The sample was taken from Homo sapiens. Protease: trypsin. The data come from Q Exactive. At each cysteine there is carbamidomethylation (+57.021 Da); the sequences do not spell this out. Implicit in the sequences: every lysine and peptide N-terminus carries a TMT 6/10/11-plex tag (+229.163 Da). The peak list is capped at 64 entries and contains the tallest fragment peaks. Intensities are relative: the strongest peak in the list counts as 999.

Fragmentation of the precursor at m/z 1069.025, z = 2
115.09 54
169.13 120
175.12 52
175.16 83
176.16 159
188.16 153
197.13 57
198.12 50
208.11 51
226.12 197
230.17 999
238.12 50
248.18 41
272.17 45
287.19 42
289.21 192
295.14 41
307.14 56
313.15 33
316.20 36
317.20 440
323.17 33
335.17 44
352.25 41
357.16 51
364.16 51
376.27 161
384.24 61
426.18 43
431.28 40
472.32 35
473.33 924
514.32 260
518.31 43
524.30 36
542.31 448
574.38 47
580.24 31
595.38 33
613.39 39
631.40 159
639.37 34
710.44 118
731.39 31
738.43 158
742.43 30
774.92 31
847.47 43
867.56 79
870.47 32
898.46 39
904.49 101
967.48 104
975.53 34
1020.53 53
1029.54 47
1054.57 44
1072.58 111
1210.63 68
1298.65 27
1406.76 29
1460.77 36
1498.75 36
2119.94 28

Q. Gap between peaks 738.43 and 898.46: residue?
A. The gap comes to 160.03. The residue that fits is cysteine (C) with carbamidomethylation, residue mass 160.03.

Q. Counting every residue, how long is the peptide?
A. A total of 16 residues.

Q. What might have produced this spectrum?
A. SPQPVCS(+79.97)PAGSEGTPK (99%)

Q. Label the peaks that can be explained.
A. 230.17 [tag ion], 473.33 [y2], 542.31 [b3], 317.20 [b1], 514.32 [a3], 226.12 [internal PQ], 289.21 [a1], 376.27 [y1], 631.40 [y4], 738.43 [b5], 169.13 [internal PV-CO], 710.44 [a5], 1072.58 [y9], 967.48 [b7-H3PO4], 904.49 [y7], 197.13 [internal PV], 357.16 [internal PVC], 198.12 [internal PQ-CO], 574.38 [y3], 1054.57 [y9-H2O], 847.47 [y6], 613.39 [y4-H2O], 898.46 [b6], 524.30 [b3-H2O], 975.53 [y8], 639.37 [b4], 313.15 [internal PAGS], 323.17 [internal PQP], 870.47 [a6], 742.43 [y5-H2O]